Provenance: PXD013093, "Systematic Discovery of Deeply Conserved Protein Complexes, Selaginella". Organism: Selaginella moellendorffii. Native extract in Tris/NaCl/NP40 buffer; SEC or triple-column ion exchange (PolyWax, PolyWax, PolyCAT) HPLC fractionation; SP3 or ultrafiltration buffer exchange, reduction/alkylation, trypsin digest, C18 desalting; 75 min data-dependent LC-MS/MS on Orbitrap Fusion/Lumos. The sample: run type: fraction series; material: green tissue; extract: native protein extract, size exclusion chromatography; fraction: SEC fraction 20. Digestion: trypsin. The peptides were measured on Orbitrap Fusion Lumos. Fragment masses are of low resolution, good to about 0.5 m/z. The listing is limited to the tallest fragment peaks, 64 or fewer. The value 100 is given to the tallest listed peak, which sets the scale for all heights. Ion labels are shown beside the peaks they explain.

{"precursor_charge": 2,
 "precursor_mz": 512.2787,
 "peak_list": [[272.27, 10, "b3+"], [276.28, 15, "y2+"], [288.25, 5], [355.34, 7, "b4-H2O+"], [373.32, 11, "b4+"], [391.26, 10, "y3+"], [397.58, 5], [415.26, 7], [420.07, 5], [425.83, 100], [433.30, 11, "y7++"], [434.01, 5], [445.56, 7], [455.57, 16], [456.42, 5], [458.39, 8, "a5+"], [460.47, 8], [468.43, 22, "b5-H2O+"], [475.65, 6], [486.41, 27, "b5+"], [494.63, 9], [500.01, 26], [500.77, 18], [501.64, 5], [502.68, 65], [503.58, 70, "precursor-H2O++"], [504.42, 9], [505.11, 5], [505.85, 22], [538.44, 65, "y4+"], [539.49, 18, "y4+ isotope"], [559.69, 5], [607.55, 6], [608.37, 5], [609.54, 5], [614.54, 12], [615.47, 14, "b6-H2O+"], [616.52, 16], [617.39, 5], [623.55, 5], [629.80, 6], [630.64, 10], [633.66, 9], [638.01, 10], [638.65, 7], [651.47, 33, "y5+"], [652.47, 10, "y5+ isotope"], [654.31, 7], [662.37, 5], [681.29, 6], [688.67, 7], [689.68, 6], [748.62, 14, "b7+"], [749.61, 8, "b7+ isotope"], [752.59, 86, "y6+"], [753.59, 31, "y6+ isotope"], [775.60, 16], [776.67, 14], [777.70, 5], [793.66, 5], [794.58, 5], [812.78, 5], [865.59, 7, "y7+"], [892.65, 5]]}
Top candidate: TGITLFDTR
Assignment confidence: 0.99
Elemental formula: C45H74N12O15
Monoisotopic mass: 1022.5397 Da
Cleavages seen: 6 of 8
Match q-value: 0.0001